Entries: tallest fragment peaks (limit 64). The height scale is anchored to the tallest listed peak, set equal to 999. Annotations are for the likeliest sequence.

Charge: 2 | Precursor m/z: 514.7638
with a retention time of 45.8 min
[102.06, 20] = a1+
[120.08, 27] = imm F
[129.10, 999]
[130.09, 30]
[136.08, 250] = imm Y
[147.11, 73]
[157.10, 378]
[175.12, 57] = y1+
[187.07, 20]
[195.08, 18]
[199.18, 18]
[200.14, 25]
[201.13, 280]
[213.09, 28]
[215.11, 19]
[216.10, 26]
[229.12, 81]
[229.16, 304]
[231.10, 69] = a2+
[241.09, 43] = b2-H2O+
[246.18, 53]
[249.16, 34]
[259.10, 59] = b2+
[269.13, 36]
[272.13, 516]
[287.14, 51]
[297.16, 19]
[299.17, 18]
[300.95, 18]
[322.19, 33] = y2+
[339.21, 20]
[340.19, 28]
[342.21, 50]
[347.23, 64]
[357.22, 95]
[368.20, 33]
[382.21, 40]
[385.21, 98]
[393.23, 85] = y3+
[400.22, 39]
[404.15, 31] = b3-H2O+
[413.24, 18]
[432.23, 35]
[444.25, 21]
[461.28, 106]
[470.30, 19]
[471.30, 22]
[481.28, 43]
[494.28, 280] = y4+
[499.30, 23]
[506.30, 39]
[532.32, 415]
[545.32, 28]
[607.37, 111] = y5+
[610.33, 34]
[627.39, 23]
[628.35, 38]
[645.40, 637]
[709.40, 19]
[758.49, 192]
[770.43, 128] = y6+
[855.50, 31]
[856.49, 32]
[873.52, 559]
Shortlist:
- EEYLTAFR (0.99)
Mods: none
Chemical formula: C47H69N11O15
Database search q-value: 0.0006
Protein match: UPF0291 protein RAK27_05765 (RAK27_05765, A0AAW9K454)
Position in protein: 35-42
Species: Carnobacterium maltaromaticum
Precursor neutral mass: 1027.513 Da
Likely co-fragmented peptide: GVDILANTVK/2 at m/z 515.31, with 147.11 -> y1+, 157.10 -> b2+, 246.18 -> y2+, 272.13 -> b3+, 347.23 -> y3+, 385.21 -> b4+, 461.28 -> y4+, 532.32 -> y5+, 645.40 -> y6+, 758.49 -> y7+, 873.52 -> y8+

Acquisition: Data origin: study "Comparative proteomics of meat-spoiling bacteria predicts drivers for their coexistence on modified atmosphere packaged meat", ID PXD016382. Sample details: material: bacterial cells; medium: meat simulation medium; time: exponential growth phase. The peptides result from digestion with trypsin. The peptide ions were fragmented by HCD; the mass spectrometer was Q Exactive HF-X.